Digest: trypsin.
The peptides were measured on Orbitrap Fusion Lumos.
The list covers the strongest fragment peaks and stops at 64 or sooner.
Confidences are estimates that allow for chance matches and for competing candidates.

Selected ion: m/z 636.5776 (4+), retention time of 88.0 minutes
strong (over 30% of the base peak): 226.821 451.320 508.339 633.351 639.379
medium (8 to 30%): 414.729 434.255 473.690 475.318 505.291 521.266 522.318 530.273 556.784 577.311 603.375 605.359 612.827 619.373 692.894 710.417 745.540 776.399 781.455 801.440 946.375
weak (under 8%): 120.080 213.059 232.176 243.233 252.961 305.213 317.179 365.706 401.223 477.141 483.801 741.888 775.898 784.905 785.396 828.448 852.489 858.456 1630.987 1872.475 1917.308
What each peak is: y1 at 451.320, y2 at 508.339, y3 at 639.379, y4 at 710.417, y5 at 781.455, y6 at 852.489, b1 at 434.255, b2 at 505.291, b3 at 633.351, b5 at 801.440, b6 at 858.456, a3 at 605.359, tag ion at 305.213
Possible sequences: {"(tmtpro)-EAQPAGNSAMMDALAAAMGK(tmtpro)": "99%"}
Mass error: -1.0 ppm | Bond coverage: 11 of 19 | Precursor neutral mass: 2542.281 Da